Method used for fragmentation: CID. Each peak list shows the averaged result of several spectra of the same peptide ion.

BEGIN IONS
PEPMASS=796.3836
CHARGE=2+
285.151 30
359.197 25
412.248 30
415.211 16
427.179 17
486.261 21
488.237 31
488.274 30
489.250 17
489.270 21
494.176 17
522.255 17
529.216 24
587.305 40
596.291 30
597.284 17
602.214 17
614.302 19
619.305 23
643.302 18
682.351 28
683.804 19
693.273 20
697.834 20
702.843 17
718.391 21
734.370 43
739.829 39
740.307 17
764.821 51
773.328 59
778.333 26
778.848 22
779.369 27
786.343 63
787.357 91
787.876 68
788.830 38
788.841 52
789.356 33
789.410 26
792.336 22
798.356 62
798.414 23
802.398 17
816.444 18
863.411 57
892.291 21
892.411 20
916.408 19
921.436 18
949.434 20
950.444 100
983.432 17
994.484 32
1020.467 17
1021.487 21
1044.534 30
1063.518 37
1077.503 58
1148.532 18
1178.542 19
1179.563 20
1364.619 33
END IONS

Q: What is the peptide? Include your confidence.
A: INGEDLSEFVESPR
P(correct): 99%
Competing matches: none found

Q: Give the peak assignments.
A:
359.20,y3
488.24,y4
587.31,y5
734.37,y6
863.41,y7
950.44,y8
1063.52,y9
1178.54,y10
1364.62,y12
739.83,y13^2+
285.15,b3
529.22,b5
787.36,precursor-H2O^2+
1179.56,y10 isotope

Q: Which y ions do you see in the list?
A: y3, y4, y5, y6, y7, y8, y9, y10, y12 and y13.

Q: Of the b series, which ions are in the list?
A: b3 and b5.

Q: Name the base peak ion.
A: Peak m/z 950.444 -> y8: the last 8 residues (SEFVESPR), charge 1+.